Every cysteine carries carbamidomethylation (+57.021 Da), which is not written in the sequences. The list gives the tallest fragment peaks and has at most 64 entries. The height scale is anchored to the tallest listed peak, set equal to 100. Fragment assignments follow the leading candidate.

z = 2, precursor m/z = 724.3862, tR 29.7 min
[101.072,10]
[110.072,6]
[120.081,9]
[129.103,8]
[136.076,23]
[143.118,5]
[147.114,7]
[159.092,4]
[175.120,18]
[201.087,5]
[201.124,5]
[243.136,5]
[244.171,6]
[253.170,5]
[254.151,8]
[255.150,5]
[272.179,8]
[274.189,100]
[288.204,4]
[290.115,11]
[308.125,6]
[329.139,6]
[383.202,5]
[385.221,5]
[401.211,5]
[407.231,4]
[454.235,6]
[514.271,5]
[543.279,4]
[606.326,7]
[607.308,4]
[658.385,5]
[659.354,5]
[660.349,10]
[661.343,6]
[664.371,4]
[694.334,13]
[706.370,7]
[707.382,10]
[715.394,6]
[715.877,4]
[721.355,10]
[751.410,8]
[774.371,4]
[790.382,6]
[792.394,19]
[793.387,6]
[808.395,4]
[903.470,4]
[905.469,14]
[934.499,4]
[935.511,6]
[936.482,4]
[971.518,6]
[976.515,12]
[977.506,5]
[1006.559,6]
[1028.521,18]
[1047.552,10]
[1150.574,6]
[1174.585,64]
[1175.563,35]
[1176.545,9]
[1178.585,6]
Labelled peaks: 175.120 -> y1, 274.189 -> y2, 658.385 -> y6, 934.499 -> y8, 1178.585 -> y10, 385.221 -> b3, 514.271 -> b4, 661.343 -> b5, 790.382 -> b6, 903.470 -> b7, 1174.585 -> b10, 253.170 -> b2-NH3, 715.394 -> precursor-H2O 2+, 715.877 -> precursor-NH3 2+, 120.081 -> immonium F
Candidate peptides:
  LRDEFEIVGDVR	99%
PTMs: none; Precursor mass error: +7.7 ppm; Intensity explained: 38%; Protein: Alanine--glyoxylate aminotransferase 2, mitochondrial (AGXT2, Q9BYV1); Position in protein: 421-432; Observed mass: 1446.758 Da; Residues whose order the peaks leave open: L1-R2, V8-D10

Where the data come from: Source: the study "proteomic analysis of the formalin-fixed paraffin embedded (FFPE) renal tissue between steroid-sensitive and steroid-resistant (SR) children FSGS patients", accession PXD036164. Sample source (organism): Homo sapiens. Sample conditions: material: kidney biopsy, formalin-fixed paraffin-embedded; clinical group: focal segmental glomerulosclerosis (children). The protease here was trypsin. For these measurements the instrument was Q Exactive HF and fragmentation was done by HCD.